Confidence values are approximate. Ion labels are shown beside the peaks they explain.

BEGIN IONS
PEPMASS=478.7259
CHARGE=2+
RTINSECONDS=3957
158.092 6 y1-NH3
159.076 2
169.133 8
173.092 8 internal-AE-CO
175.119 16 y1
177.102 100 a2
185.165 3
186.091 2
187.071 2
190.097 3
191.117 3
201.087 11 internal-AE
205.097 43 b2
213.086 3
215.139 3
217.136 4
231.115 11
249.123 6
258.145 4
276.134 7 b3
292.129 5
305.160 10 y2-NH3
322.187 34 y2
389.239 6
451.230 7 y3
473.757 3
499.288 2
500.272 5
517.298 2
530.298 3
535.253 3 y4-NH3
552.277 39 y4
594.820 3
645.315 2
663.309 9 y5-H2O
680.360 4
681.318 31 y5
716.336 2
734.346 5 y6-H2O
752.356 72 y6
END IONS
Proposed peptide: GFAETEFR
Conf.: 0.99
Formula: C43H61N11O14 | Calculated monoisotopic mass: 955.4399 Da | Error: -2.8 ppm | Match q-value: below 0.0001 | Measured neutral mass: 955.437 Da | Stretches of unproven order: G1-F2

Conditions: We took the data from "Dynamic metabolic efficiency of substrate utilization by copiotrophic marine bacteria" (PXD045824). The study covers Alteromonas macleodii and Ruegeria pomeroyi DSS-3. Sample conditions: strain: DSS-3; material: cells; medium: acetate. Proteins were cut into peptides with trypsin. Source instrument: Orbitrap Fusion.